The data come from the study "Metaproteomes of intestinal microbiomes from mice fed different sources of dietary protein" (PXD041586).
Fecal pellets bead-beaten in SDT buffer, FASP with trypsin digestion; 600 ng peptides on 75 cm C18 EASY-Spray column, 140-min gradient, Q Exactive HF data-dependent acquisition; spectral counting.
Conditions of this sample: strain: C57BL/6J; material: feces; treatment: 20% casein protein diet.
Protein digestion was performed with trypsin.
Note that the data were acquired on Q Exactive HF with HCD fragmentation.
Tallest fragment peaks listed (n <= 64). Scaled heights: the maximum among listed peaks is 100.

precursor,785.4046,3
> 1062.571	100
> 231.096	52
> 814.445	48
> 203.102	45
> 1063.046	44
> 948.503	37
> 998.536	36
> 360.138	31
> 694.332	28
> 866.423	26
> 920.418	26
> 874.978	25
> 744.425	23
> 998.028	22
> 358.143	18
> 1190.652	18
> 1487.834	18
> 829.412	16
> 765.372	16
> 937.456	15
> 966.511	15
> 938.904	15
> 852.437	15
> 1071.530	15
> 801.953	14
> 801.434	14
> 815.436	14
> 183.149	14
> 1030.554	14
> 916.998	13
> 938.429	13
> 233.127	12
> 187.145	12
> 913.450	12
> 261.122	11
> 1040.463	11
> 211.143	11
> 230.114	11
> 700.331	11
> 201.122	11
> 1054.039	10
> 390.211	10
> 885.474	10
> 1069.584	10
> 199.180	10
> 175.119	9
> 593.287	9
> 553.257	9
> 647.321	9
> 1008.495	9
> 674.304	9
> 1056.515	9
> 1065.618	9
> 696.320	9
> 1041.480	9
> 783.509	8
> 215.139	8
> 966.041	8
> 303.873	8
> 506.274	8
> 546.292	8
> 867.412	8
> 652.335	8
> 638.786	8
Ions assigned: 553.257 = y4, 652.335 = y5, 852.437 = y7, 1062.571 = y9, 1190.652 = y10, 1487.834 = y13, 744.425 = y13^2, 801.434 = y14^2, 874.978 = y15^2, 948.503 = y16^2, 998.028 = y17^2, 231.096 = b2, 360.138 = b3, 1054.039 = y18-NH3^2, 203.102 = a2, 998.536 = y17^2 isotope
Suggested sequence: TEEVM(+15.99)FNPSLKPLSLVNYEK (99%)
Mods: oxidation on M5
Chemical formula: C106H168N24O34S
Monoisotopic mass: 2353.1875 Da
Error: +1.9 ppm
Intensity explained: 42%
Bond coverage: 11 of 19
Order not shown by the fragments: T1-E2, P8-L10, P12-L13, S14-L15, N17-K20